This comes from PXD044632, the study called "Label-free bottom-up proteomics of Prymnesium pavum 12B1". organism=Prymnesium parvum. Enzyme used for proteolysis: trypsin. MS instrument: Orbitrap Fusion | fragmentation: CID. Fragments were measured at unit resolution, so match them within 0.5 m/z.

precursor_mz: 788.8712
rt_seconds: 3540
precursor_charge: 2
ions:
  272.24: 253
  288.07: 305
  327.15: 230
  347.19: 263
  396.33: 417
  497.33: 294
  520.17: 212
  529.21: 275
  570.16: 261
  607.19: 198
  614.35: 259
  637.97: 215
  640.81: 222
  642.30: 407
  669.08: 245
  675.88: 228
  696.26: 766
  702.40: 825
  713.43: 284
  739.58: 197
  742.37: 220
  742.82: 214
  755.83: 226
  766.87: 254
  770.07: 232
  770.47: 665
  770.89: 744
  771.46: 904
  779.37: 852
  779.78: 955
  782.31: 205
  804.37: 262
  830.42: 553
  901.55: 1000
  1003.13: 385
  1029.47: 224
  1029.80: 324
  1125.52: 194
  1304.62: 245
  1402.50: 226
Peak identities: [(288.07, "y2"), (520.17, "a5"), (702.40, "y6"), (779.78, "precursor-18^2"), (830.42, "y7"), (901.55, "y8"), (1029.80, "y10"), (1402.50, "b14")]
Best candidate: TEDTTGAAQGELDLR - probable, 90%
Formula: C63H105N19O28; Precursor mass error: -6.2 ppm; Intensity explained: 29%; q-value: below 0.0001; Protein match: Uncharacterized protein (AB1Y20_021641, A0AB34JKR6); Residues: 38-52; Observed mass: 1575.728 Da; Residues whose order the peaks leave open: T1-T5, G6-A7, G10-D13